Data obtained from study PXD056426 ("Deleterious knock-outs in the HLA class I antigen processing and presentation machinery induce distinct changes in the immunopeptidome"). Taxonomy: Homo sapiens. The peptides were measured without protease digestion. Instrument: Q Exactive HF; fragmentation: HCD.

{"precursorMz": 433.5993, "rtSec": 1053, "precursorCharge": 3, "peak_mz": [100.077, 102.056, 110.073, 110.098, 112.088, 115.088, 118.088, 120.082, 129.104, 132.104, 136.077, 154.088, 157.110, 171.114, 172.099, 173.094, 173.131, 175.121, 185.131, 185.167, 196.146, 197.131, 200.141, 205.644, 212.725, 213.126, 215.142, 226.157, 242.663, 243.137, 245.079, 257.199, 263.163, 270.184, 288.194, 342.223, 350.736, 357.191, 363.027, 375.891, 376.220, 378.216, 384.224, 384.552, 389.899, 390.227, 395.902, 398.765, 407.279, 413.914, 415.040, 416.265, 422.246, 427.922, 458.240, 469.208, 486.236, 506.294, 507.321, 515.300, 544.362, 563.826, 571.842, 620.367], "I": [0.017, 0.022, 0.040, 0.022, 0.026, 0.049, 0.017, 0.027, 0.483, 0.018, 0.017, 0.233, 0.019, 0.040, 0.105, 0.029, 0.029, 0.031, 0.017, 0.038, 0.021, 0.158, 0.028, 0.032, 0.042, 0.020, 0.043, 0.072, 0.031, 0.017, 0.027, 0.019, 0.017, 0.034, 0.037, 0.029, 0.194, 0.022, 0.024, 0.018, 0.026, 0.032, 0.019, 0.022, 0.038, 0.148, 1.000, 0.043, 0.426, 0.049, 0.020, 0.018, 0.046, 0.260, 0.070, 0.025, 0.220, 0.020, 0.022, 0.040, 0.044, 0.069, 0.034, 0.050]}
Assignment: REAELRKQRL
Conf.: high
Runners-up: nothing close
Modifications: none
Cleavages seen: 9 of 9
Protein's organism: Homo sapiens
Order not fixed by the main ion series: none
Peaks accounted for:
Imm-E	102.056
Imm-R-NH3	112.088
y1	132.104
y5-NH3²⁺	342.223
y5²⁺	350.736
b3	357.191
b6²⁺	378.216
y6-NH3²⁺	398.765
y6²⁺	407.279
y3	416.265
precursor-NH3³⁺	427.922
a4	458.240
b4-NH3	469.208
b4	486.236
b8²⁺	506.294
y8²⁺	507.321
y4	544.362
y9²⁺	571.842